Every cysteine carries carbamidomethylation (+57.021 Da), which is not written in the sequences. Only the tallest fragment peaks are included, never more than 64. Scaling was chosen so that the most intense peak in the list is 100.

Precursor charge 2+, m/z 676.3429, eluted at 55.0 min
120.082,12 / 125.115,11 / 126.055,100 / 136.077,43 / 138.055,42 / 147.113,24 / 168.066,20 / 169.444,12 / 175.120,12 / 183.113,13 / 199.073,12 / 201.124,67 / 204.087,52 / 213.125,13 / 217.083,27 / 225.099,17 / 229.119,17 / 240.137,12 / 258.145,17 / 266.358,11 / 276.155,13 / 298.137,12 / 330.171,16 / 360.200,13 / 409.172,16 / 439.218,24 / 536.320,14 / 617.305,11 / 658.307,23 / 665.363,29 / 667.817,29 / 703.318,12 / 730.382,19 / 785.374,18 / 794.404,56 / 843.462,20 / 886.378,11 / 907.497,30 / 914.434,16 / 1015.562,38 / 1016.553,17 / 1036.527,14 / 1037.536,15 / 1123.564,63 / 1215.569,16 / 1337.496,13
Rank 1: EVSELEEVVYR
Certainty: 0.99
Other possibilities: none in contention
Formula: C59H94N14O22
Calculated mass: 1350.6667 Da
Share of listed intensity explained: 34%
Bonds covered: 7 of 10
Protein: DNA, SC012 (AO090012000350, Q2UD25)
Protein positions: 193-203
Precursor neutral mass: 1350.671 Da
Stretches of unproven order: E1-V2, V8-Y10
Ions assigned:
120.082,12 (n/a) / 125.115,11 (n/a) / 126.055,100 (n/a) / 136.077,43 (immonium Y) / 138.055,42 (n/a) / 147.113,24 (n/a) / 168.066,20 (n/a) / 169.444,12 (n/a) / 175.120,12 (y1+) / 183.113,13 (n/a) / 199.073,12 (n/a) / 201.124,67 (a2+) / 204.087,52 (n/a) / 213.125,13 (n/a) / 217.083,27 (n/a) / 225.099,17 (n/a) / 229.119,17 (b2+) / 240.137,12 (n/a) / 258.145,17 (n/a) / 266.358,11 (n/a) / 276.155,13 (n/a) / 298.137,12 (b3-H2O+) / 330.171,16 (n/a) / 360.200,13 (n/a) / 409.172,16 (n/a) / 439.218,24 (n/a) / 536.320,14 (y4+) / 617.305,11 (n/a) / 658.307,23 (n/a) / 665.363,29 (y5+) / 667.817,29 (n/a) / 703.318,12 (n/a) / 730.382,19 (n/a) / 785.374,18 (n/a) / 794.404,56 (y6+) / 843.462,20 (n/a) / 886.378,11 (n/a) / 907.497,30 (y7+) / 914.434,16 (n/a) / 1015.562,38 (n/a) / 1016.553,17 (n/a) / 1036.527,14 (y8+) / 1037.536,15 (y8+ isotope) / 1123.564,63 (y9+) / 1215.569,16 (n/a) / 1337.496,13 (n/a)

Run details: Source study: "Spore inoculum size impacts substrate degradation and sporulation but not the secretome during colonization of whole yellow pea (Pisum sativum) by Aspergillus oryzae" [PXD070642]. Species listed for the study: Lathyrus oleraceus and Aspergillus oryzae RIB40. Sample details: material: aqueous extract of colonized pea; time: 7 days; medium: whole yellow pea (solid-state fermentation). Digestion of the proteins employed trypsin. Instrument used: Orbitrap Exploris 480.